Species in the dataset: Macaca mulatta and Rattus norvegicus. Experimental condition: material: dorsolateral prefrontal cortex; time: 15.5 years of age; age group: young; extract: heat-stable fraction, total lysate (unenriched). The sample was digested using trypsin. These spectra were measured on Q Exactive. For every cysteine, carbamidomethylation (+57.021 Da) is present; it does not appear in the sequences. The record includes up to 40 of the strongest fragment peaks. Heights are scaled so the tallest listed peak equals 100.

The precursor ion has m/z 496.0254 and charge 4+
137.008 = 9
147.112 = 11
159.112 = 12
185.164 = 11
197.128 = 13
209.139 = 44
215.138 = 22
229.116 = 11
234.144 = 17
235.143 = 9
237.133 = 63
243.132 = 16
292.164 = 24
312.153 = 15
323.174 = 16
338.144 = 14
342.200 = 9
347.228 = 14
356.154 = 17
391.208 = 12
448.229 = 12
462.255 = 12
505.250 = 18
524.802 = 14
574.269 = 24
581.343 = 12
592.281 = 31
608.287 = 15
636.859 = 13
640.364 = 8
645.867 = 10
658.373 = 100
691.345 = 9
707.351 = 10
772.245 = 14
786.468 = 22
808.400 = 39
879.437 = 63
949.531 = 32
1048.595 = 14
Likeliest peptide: HVPGGGSVQ[Deamidated]IVYKPVDLSK
Estimated confidence: 90%
Lower-ranked matches: HVPGGGSVQIVYKPVDLSK with an M+1 precursor (confidence 5%)
The extra dalton could be deamidation or an isotope peak.
Elemental formula: C90H145N23O27; Calculated monoisotopic mass: 1980.0680 Da; Precursor error: +2.3 ppm; Share of listed intensity explained: 75%; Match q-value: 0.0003
Peak identities (best match): 658.373 y6 | 237.133 b2 | 209.139 a2 | 949.531 y8 | 592.281 b7 | 292.164 int. YK | 574.269 b7-H2O | 786.468 y7 | 215.138 int. Q[Deamidated]I-CO | 505.250 b6 | 234.144 y2 | 356.154 int. PGGGS | 243.132 int. Q[Deamidated]I | 312.153 int. PVD | 524.802 y9++ | 347.228 y3 | 1048.595 y9 | 197.128 int. VP | 636.859 y11-H2O++ | 448.229 b5 | 391.208 b4 | 581.343 y10++ | 462.255 y4 | 147.112 y1 | 229.116 int. VQ[Deamidated] | 645.867 y11++ | 691.345 b8 | 342.200 int. VQ[Deamidated]I | 640.364 y6-H2O